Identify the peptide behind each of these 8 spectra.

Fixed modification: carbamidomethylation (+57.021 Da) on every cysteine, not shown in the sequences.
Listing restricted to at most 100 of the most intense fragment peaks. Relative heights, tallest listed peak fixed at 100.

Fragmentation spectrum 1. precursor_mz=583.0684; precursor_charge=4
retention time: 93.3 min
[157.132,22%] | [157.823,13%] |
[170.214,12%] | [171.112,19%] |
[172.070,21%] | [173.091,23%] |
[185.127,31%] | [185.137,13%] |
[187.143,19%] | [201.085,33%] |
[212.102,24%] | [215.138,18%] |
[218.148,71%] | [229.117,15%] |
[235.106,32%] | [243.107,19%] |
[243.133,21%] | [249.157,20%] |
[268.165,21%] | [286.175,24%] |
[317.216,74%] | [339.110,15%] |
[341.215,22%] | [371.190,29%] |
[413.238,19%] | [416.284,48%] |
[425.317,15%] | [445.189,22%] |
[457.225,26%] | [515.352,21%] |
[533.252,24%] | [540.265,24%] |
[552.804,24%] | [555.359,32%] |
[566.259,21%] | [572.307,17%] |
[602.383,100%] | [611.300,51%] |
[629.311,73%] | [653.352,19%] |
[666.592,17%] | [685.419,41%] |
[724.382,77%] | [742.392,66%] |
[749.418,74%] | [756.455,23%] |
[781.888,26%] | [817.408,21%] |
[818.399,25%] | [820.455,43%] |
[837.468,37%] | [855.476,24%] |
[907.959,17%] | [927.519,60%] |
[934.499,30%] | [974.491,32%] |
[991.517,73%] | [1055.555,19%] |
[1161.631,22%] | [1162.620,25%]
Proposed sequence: LATLDDLLAEIGLGNAM(ox)SVVVAK
Match confidence: 0.99
Modifications: oxidation on M17
Molecular formula: C102H177N25O34S
Monoisotopic mass: 2328.2610 Da
Precursor mass error: -7.1 ppm
Matched intensity: 79%
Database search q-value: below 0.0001
Precursor neutral mass: 2328.244 Da
Stretches of unproven order: L1-A2, L4-D6, A9-E10, A22-K23
Matched peaks: a2 (157.132), IG internal (171.112), GN internal (172.070), AT internal (173.091), b2 (185.127), TL-CO internal (187.143), AE internal (201.085), TL internal (215.138), y2 (218.148), LD internal (229.117), GNA internal (243.107), EI internal (243.133), b3-H2O (268.165), b3 (286.175), y3 (317.216), IGLG internal (341.215), AEIG internal (371.190), DLLA internal (413.238), y4 (416.284), TLDD internal (445.189), LDDL internal (457.225), y5 (515.352), y11++ (552.804), y12-H2O++ (572.307), y6 (602.383), b6-H2O (611.300), b6 (629.311), y7-CH4SO (685.419), b7-H2O (724.382), b7 (742.392), y7 (749.418), y8-CH4SO (756.455), y8 (820.455), b8-H2O (837.468), b8 (855.476), y10-CH4SO (927.519), y9 (934.499), y10-NH3 (974.491), y10 (991.517), b10 (1055.555), y12 (1161.631)

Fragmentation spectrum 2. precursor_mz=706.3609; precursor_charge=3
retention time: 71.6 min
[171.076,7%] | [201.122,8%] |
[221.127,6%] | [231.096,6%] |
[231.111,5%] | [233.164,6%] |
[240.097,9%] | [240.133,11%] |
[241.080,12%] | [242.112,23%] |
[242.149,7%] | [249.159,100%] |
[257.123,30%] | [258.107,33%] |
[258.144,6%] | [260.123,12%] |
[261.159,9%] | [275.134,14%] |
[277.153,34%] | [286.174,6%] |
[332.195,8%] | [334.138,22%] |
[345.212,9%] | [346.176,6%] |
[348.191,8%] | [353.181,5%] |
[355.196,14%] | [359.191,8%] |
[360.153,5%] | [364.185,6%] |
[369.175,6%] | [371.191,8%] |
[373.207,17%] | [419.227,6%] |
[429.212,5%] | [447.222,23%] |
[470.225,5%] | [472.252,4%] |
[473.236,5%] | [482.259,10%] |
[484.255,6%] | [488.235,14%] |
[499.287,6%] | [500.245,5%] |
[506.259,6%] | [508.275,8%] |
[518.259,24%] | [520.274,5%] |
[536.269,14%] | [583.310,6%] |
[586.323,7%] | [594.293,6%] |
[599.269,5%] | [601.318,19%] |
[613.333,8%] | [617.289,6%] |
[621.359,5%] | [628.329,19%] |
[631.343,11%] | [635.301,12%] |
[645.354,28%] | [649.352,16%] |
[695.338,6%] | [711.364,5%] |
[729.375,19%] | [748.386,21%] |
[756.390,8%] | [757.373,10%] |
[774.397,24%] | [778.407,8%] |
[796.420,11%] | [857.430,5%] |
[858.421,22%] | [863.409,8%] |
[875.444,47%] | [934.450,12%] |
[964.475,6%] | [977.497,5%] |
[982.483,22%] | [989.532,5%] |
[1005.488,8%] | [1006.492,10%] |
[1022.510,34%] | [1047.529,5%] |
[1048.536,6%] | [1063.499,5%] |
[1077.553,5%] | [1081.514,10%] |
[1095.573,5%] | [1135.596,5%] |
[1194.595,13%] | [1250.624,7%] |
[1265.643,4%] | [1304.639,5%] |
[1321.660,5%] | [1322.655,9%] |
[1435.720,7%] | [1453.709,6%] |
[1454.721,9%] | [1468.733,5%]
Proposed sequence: YLSTALFADLFTEKELQQ
Match confidence: 0.99
Modifications: none
Molecular formula: C98H149N21O31
Monoisotopic mass: 2116.0728 Da
Precursor mass error: -5.6 ppm
Matched intensity: 70%
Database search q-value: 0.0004
Precursor neutral mass: 2116.061 Da
Stretches of unproven order: Y1-L2, T4-A5, K14-L16
Matched peaks: LS internal (201.122), TE internal (231.096), LF-CO internal (233.164), EK-H2O internal (240.133), STA-H2O internal (242.112), LQ internal (242.149), a2 (249.159), y2-H2O (257.123), y2-NH3 (258.107), EK internal (258.144), STA internal (260.123), LF internal (261.159), y2 (275.134), b2 (277.153), TAL internal (286.174), ALF internal (332.195), FAD internal (334.138), b3-H2O (346.176), TEK internal (359.191), b3 (364.185), y3-NH3 (371.191), LSTA internal (373.207), b4-H2O (447.222), TEKE internal (488.235), KELQ internal (499.287), FTEK internal (506.259), a5 (508.275), b5-H2O (518.259), b5 (536.269), a6 (621.359), y5-NH3 (628.329), b6-H2O (631.343), y5 (645.354), b6 (649.352), y6-H2O (756.390), y6-NH3 (757.373), y6 (774.397), b7-H2O (778.407), b7 (796.420), y7-H2O (857.430), y7-NH3 (858.421), y7 (875.444), b9-H2O (964.475), b9 (982.483), y8-NH3 (1005.488), y8-NH3 isotope (1006.492), y8 (1022.510), b10-H2O (1077.553), b10 (1095.573), y9 (1135.596), y10 (1250.624), y11-NH3 (1304.639), y11 (1321.660), b13-H2O (1454.721), y12 (1468.733)

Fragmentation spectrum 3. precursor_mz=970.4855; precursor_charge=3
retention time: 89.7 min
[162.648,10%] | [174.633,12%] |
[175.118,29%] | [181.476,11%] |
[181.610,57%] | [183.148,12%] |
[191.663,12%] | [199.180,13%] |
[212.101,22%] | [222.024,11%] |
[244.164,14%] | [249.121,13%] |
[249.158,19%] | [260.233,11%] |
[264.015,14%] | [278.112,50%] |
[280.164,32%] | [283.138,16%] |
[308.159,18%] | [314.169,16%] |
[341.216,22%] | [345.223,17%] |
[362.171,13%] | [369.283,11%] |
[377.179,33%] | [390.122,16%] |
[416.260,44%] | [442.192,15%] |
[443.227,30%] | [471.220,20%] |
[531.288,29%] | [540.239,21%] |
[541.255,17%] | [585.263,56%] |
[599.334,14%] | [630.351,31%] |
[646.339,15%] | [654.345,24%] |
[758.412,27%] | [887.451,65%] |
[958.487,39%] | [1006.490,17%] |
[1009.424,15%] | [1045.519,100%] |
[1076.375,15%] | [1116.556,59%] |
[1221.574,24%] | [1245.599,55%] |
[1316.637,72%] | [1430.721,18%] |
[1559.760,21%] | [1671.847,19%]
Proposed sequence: (pyro)-QPVYNPATGDVLLEIAEASAEQVDAAVR
Match confidence: 0.99
Modifications: cyclisation to pyroglutamate on the N-terminus
Molecular formula: C127H201N33O45
Monoisotopic mass: 2908.4454 Da
Precursor mass error: -3.7 ppm
Matched intensity: 70%
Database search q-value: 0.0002
Precursor neutral mass: 2908.435 Da
Stretches of unproven order: Q1-V3, P6-L12, L13-I15, A26-V27
Matched peaks: y1 (175.118), NP internal (212.101), YN internal (278.112), a3 (280.164), NPA internal (283.138), b3 (308.159), EIA internal (314.169), y3 (345.223), VYN internal (377.179), y4 (416.260), PATGD internal (442.192), a4 (443.227), b4 (471.220), y5 (531.288), PATGDV internal (541.255), b5 (585.263), y6 (630.351), y7 (758.412), y8 (887.451), y9 (958.487), b10-NH3 (1009.424), y10 (1045.519), y11 (1116.556), b12-NH3 (1221.574), y12 (1245.599), y13 (1316.637), y16 (1671.847)

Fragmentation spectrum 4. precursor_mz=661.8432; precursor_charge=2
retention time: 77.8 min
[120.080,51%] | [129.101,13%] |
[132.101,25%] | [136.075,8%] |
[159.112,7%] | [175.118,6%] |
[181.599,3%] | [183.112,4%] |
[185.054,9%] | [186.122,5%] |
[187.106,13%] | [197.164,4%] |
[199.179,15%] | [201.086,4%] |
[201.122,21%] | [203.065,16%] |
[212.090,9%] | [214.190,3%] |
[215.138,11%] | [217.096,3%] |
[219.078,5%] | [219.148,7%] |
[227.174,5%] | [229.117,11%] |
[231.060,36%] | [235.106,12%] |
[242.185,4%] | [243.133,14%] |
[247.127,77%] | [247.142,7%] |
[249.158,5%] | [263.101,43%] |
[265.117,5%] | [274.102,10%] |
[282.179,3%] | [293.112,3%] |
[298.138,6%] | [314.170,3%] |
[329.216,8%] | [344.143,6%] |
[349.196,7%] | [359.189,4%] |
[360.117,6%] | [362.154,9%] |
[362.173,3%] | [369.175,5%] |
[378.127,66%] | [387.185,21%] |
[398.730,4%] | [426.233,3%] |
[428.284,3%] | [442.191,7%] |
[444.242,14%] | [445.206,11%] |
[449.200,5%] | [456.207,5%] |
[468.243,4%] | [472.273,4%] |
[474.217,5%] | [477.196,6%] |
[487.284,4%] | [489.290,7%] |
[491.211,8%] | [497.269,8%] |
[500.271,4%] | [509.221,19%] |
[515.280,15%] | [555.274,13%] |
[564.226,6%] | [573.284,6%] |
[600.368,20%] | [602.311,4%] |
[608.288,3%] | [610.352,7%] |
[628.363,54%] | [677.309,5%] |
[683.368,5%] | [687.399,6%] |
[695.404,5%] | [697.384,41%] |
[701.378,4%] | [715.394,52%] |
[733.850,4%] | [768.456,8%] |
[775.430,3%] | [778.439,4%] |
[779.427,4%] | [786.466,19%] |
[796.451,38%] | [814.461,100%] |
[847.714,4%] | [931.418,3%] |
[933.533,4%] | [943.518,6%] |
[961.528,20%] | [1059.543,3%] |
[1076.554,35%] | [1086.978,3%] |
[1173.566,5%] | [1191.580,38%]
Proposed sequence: KLSDALSVFDDL
Match confidence: 0.99
Modifications: none
Molecular formula: C59H95N13O21
Monoisotopic mass: 1321.6765 Da
Precursor mass error: -3.6 ppm
Matched intensity: 78%
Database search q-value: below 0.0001
Precursor neutral mass: 1321.672 Da
Stretches of unproven order: K1-L2
Matched peaks: Imm-F (120.080), y1 (132.101), SV-CO internal (159.112), LS-H2O internal (183.112), SD-H2O internal (185.054), SV internal (187.106), LS internal (201.122), SD internal (203.065), a2 (214.190), VF-CO internal (219.148), y2-H2O (229.117), DD internal (231.060), FD-CO internal (235.106), b2 (242.185), y2 (247.127), VF internal (247.142), FD internal (263.101), SDA internal (274.102), b3 (329.216), y3-H2O (344.143), b7-H2O++ (349.196), y3 (362.154), FDD internal (378.127), LSDA internal (387.185), b8-H2O++ (398.730), b4-H2O (426.233), b4 (444.242), SVFD internal (449.200), VFDD internal (477.196), a5 (487.284), y4-H2O (491.211), b5-H2O (497.269), y4 (509.221), b5 (515.280), a6 (600.368), y5 (608.288), b6-H2O (610.352), b6 (628.363), y6-H2O (677.309), a7 (687.399), b7-H2O (697.384), b7 (715.394), a8 (786.466), b8-H2O (796.451), b8 (814.461), a9 (933.533), b9-H2O (943.518), b9 (961.528), b10 (1076.554), b11-H2O (1173.566), b11 (1191.580)

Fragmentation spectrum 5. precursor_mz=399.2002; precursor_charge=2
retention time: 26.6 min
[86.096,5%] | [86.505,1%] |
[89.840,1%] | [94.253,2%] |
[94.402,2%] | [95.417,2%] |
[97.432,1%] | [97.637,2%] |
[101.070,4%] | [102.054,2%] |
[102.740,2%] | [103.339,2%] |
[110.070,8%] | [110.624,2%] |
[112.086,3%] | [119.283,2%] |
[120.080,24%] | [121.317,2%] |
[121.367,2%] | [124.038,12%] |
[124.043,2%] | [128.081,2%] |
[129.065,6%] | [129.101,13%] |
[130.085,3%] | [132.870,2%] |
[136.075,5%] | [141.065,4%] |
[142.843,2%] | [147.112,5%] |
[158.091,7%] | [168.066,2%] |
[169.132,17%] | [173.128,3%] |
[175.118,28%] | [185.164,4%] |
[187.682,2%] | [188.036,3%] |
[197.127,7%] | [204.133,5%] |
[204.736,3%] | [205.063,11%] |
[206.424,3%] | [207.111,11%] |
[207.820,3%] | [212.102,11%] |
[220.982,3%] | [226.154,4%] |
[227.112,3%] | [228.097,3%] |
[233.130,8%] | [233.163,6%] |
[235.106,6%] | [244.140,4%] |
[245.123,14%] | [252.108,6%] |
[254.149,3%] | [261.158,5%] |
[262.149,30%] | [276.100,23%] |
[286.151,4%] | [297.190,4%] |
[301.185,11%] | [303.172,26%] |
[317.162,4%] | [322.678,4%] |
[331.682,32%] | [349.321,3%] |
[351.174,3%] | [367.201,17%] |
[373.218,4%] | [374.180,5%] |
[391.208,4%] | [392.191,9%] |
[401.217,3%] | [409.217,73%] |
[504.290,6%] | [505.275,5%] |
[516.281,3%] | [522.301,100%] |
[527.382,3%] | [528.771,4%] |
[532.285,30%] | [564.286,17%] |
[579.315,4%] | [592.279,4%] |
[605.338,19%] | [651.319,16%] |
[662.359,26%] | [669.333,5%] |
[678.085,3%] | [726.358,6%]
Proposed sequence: AGM(ox)LFSR
Match confidence: 0.99
Modifications: oxidation on M3
Molecular formula: C34H56N10O10S
Monoisotopic mass: 796.3902 Da
Precursor mass error: -5.4 ppm
Matched intensity: 59%
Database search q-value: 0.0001
Precursor neutral mass: 796.386 Da
Stretches of unproven order: none
Matched peaks: Imm-L/I (86.096), a2 (101.070), Imm-R-NH3 (112.086), Imm-F (120.080), b2 (129.065), y1-NH3 (158.091), y1 (175.118), GM(ox) internal (205.063), FS-CO internal (207.111), b3-CH4SO (212.102), LF-CO internal (233.163), FS internal (235.106), y2-H2O (244.140), y2-NH3 (245.123), LF internal (261.158), y2 (262.149), b3 (276.100), parent-CH4SO++ (367.201), y3-H2O (391.208), y3-NH3 (392.191), y3 (409.217), y4-H2O (504.290), y4-NH3 (505.275), y4 (522.301), y5-CH4SO (605.338), y5-H2O (651.319), y6-CH4SO (662.359), y5 (669.333), y6 (726.358)

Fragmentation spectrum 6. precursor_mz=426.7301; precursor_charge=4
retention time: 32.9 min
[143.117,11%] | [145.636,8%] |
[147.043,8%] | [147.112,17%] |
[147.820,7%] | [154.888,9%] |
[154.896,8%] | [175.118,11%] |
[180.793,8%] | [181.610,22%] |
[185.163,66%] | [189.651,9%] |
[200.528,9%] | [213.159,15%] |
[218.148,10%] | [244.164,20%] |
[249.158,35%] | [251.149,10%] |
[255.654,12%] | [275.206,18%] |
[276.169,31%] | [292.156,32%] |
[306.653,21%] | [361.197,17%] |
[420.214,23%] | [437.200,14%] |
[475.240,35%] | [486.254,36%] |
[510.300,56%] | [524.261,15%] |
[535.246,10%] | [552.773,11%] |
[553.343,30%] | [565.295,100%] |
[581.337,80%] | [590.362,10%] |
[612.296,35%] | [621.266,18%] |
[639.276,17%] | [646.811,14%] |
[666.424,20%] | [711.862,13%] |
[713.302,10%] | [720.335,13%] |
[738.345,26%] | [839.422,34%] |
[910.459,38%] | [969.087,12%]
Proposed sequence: LGLKSTGHAGGIHNWR
Match confidence: 0.99
Modifications: none
Molecular formula: C75H118N26O20
Monoisotopic mass: 1702.9016 Da
Precursor mass error: -6.0 ppm
Matched intensity: 24%
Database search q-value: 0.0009
Precursor neutral mass: 1702.891 Da
Stretches of unproven order: L1-K4, S5-T6, G10-I12
Matched peaks: a2 (143.117), y1 (175.118), y4++ (306.653), y2 (361.197), y7++ (420.214), y3 (475.240), y9++ (524.261), y10++ (552.773), y4 (612.296), y12++ (646.811), y7 (839.422), y8 (910.459)

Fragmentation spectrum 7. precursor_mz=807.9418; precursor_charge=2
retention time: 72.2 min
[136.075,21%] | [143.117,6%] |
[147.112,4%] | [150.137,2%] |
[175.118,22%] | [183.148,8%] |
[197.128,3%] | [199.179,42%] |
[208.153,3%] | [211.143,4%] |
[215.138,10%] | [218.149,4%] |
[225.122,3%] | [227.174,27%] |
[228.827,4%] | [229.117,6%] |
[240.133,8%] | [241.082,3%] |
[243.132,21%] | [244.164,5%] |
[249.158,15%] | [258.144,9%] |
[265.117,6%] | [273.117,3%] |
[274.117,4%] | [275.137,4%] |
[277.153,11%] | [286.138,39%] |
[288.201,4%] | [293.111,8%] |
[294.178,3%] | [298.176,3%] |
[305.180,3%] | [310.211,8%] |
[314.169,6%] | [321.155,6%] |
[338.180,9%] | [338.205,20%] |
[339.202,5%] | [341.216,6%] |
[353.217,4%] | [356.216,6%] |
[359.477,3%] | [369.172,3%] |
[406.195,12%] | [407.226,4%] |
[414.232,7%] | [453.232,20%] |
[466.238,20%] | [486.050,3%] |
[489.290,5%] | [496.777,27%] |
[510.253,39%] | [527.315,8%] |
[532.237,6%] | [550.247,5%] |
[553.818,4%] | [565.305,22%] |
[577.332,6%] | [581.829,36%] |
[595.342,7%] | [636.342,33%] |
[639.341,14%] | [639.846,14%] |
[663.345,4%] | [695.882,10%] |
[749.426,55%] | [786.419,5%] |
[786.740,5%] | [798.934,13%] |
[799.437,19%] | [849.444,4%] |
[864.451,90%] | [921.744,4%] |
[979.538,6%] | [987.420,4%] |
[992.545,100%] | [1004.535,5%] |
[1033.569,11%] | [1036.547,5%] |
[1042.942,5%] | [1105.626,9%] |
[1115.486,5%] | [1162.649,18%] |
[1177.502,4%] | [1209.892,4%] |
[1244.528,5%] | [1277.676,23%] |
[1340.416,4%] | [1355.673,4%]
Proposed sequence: (pyro)-QLIDGIKDLAVQYR
Match confidence: 0.99
Modifications: cyclisation to pyroglutamate on the N-terminus
Molecular formula: C73H119N19O22
Monoisotopic mass: 1613.8777 Da
Precursor mass error: -5.4 ppm
Matched intensity: 71%
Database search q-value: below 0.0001
Precursor neutral mass: 1613.869 Da
Stretches of unproven order: Q1-L2
Matched peaks: Imm-Y (136.075), y1 (175.118), a2 (197.128), LI-CO internal (199.179), b2 (225.122), LI internal (227.174), ID internal (229.117), IDG internal (286.138), a3 (310.211), y2-NH3 (321.155), y2 (338.180), b3 (338.205), DGIK internal (414.232), b4 (453.232), y3 (466.238), y8++ (496.777), b5 (510.253), y4 (565.305), y10++ (581.829), y5 (636.342), y11++ (639.341), y11++ isotope (639.846), y12++ (695.882), y6 (749.426), parent-H2O++ (798.934), parent-H2O++ isotope (799.437), y7 (864.451), b9 (979.538), y8 (992.545), y9 (1105.626), y10 (1162.649), y11 (1277.676)

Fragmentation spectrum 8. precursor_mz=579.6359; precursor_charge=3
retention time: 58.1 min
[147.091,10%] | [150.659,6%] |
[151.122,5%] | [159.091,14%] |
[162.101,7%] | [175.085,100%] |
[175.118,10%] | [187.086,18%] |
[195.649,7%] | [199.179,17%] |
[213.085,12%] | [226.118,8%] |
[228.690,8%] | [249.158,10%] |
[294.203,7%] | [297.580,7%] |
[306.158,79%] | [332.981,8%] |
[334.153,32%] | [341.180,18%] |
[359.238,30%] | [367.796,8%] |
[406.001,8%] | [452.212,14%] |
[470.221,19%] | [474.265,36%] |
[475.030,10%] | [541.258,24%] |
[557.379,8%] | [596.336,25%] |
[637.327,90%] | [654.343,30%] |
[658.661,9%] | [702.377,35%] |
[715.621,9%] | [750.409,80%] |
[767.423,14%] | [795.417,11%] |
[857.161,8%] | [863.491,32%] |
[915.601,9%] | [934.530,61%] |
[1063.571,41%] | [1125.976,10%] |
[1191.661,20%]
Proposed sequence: FWPDKEAILYDALR
Match confidence: 0.98
Modifications: none
Molecular formula: C83H121N19O22
Monoisotopic mass: 1735.8934 Da
Precursor mass error: -4.3 ppm
Matched intensity: 68%
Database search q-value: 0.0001
Precursor neutral mass: 1735.886 Da
Stretches of unproven order: P3-D4, A12-L13
Matched peaks: Imm-W (159.091), y1 (175.118), PD internal (213.085), a2 (306.158), b2 (334.153), PDK internal (341.180), y3 (359.238), PDKE internal (470.221), y4 (474.265), PDKEA internal (541.258), y10++ (596.336), y5 (637.327), PDKEAI internal (654.343), y12++ (702.377), y6 (750.409), y13++ (795.417), y7 (863.491), y8 (934.530), y9 (1063.571), y10 (1191.661)

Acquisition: The proteins were cleaved with trypsin. The instrument was Orbitrap Fusion Lumos, and the fragmentation method was HCD.